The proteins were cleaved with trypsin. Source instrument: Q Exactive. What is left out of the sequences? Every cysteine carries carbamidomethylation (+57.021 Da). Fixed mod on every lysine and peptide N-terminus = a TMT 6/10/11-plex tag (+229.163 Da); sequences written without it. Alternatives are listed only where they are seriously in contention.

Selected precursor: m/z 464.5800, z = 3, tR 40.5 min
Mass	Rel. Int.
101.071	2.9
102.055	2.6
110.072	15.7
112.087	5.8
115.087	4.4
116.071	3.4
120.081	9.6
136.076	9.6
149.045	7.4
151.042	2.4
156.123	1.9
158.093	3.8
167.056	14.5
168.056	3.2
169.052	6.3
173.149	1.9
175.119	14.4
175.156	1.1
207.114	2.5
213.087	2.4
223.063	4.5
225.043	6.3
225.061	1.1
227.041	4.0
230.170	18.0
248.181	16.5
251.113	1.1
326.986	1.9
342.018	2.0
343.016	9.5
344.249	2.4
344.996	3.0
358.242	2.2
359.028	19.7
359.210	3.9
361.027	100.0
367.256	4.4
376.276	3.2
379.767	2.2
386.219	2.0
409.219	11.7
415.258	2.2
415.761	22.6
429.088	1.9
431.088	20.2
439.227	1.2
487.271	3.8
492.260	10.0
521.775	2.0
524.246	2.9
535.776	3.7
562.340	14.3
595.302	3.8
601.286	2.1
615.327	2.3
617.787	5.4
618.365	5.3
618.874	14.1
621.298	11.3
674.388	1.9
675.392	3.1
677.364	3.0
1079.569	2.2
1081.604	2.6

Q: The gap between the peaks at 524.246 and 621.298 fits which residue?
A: Measured gap 97.052 versus residue mass 97.053: a match to proline (P).

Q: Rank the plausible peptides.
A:
  EQQRPDSFR - 99%

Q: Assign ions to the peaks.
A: Imm-Q 101.071, Imm-E 102.055, Imm-R-NH3 112.087, Imm-F 120.081, y1-NH3 158.093, y1 175.119, intact tag 230.170, b1 359.210, b4++ 386.219, y3 409.219, b2 487.271, b6++ 492.260, y4 524.246, b7++ 535.776, b3 615.327, y5 621.298